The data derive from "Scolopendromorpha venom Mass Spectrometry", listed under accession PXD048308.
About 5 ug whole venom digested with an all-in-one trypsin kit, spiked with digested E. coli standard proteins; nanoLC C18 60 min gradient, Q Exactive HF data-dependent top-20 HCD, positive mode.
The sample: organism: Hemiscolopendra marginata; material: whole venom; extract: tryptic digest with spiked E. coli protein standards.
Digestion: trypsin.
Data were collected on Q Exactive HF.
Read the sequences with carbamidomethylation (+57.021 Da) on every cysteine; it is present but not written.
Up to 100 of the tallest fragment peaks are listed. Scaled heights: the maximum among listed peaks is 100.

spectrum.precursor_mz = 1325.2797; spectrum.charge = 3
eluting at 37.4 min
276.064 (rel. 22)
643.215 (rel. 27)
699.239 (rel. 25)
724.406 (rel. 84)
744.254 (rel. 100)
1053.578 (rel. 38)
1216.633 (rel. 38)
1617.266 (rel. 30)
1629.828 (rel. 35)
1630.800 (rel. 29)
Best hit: CDTEHTPEEDLFTSKYEYVGENLYGGSKPNPLQR
Certainty: 0.60
Observed mass: 3972.817 Da
Fragment matches: b2 276.064; b5 643.215; y6 724.406; b6 744.254; y10 1053.578; y11 1216.633; y15 1629.828